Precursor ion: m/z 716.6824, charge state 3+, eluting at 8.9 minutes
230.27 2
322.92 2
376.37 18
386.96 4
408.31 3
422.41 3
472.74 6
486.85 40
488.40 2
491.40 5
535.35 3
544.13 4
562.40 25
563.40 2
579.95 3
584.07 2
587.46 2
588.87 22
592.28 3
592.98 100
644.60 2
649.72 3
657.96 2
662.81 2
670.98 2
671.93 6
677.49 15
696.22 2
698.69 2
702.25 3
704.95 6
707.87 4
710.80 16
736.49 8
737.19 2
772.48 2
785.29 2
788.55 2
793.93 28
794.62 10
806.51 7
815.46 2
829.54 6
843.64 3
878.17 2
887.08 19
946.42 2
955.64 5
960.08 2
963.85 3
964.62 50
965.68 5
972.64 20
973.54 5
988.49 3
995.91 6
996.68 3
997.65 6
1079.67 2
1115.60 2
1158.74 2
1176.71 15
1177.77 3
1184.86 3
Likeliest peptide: [TMT6plex]-REEQAEPDGTEDADK[TMT6plex]
Estimated confidence: confident
Elemental formula: C82[13C]8H144N22[15N]2O36
Calculated monoisotopic mass: 2147.0384 Da
Precursor mass error: -6.1 ppm
Matched intensity: 82%
Cleavages seen: 11 of 14
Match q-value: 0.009
Taxon: Mus musculus
Observed mass: 2147.025 Da
Specificity: one end was not made by the enzyme
Order not shown by the fragments: R1-E3, G9-T10
Peak assignments:
m/z 322.92: b3^2
m/z 376.37: y1
m/z 386.96: b4^2
m/z 422.41: b5^2
m/z 486.85: b6^2
m/z 491.40: y2
m/z 535.35: b7^2
m/z 562.40: y3
m/z 563.40: y3 M+1
m/z 579.95: y9-H2O^2
m/z 588.87: y9^2
m/z 592.98: b8^2
m/z 671.93: b10^2
m/z 677.49: y4
m/z 710.80: p-H2O^3
m/z 736.49: b11^2
m/z 772.48: b4
m/z 788.55: y5-H2O
m/z 793.93: b12^2
m/z 806.51: y5
m/z 829.54: b13^2
m/z 843.64: b5
m/z 887.08: b14^2
m/z 955.64: b6-NH3
m/z 964.62: y7
m/z 965.68: y7 M+1
m/z 972.64: b6
m/z 973.54: b6 M+1
m/z 1079.67: y8
m/z 1176.71: y9
m/z 1177.77: y9 M+1

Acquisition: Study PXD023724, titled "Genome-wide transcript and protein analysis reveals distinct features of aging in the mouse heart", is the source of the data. Sample species: Mus musculus. Sample details: strain: Diversity Outbred; material: heart; mixed in run: 10 mice of ages 6, 12 and 18 months, both sexes. Protease used: trypsin. Run on Orbitrap Fusion, fragmented with CID. Fragment masses are of low resolution, good to about 0.5 m/z.